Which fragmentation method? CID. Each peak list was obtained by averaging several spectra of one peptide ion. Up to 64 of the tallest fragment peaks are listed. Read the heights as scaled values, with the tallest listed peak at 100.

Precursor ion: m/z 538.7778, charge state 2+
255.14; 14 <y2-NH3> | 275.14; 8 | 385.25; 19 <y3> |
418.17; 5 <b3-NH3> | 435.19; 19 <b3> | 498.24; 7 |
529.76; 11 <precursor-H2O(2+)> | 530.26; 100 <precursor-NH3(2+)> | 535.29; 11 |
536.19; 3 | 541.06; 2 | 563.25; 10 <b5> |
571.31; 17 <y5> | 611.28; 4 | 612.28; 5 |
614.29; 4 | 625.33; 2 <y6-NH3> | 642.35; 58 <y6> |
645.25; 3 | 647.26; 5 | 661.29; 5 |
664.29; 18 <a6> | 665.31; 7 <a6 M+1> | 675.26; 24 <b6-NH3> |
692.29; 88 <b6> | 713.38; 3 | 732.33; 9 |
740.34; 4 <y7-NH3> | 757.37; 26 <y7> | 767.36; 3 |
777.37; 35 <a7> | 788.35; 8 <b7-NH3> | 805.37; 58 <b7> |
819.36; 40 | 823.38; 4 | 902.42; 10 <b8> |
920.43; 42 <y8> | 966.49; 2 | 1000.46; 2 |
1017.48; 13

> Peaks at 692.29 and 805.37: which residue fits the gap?
The residue matching the gap of 113.08 is leucine or isoleucine (L/I), residue mass 113.08.

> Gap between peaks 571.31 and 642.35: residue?
The gap is 71.04, which matches alanine (A), residue mass 71.04.

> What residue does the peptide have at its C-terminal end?
That is arginine (R).

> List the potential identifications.
RYDAGELPR - almost certain, 99%

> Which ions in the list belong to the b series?
b3, b5, b6, b7 and b8.

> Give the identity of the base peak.
m/z 530.26 is assigned as precursor-NH3(2+), that is, the whole peptide after loss of ammonia.

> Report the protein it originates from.
Malate synthase, glyoxysomal (LIP, P49081), residues 62 to 70.

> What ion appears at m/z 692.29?
Ion b6 is the peak at m/z 692.29: the first 6 residues (RYDAGE), charge 1+.